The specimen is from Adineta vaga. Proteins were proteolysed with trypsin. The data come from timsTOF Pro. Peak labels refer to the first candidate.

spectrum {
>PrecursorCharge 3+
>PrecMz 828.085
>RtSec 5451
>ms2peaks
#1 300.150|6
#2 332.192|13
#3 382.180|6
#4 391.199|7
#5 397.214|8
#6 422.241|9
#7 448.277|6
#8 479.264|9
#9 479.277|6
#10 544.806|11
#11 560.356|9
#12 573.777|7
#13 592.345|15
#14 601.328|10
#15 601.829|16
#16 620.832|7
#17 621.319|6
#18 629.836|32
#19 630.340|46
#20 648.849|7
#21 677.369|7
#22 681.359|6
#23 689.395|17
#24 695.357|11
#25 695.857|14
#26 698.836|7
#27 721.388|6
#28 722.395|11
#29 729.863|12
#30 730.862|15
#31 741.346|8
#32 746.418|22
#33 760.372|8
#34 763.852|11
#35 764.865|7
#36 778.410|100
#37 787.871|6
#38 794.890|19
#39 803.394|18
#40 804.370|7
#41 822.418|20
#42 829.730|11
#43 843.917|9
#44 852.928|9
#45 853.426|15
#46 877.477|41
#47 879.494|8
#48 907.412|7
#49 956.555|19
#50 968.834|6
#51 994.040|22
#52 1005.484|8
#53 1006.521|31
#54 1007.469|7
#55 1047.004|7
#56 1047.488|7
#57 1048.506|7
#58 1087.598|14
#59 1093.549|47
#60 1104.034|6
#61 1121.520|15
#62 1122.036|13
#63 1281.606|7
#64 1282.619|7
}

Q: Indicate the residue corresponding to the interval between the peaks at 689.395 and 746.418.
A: That is a gap of 57.023, so it matches glycine (G) (residue mass 57.021).

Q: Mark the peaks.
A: 332.192 y(4); 479.264 y(5); 592.345 y(6); 721.388 y(7); 778.410 y(8); 877.477 y(9); 1006.521 y(10); 1093.549 y(11); 1281.606 y(13); 763.852 y(15)++; 560.356 b(5); 689.395 b(6); 746.418 b(7); 422.241 b(8)++; 956.555 b(9); 1087.598 b(10); 601.328 b(11)++; 629.836 b(12)++; 695.357 b(13)++; 803.394 b(15)++; 852.928 b(16)++; 620.832 b(12)-H2O++; 621.319 b(12)-NH3++; 729.863 b(14)-H2O++; 794.890 b(15)-NH3++; 843.917 b(16)-H2O++; 822.418 p-NH3+++; 630.340 b(12)++ iso1; 695.857 b(13)++ iso1; 853.426 b(16)++ iso1; 1282.619 y(13) iso1

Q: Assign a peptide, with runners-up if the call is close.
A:
  PLHVIEGPLMNGMSEVGELFGAGK, 99%

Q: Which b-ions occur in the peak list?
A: b5, b6, b7, b8, b9, b10, b11, b12, b13, b15 and b16.

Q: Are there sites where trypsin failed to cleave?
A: No missed cleavages.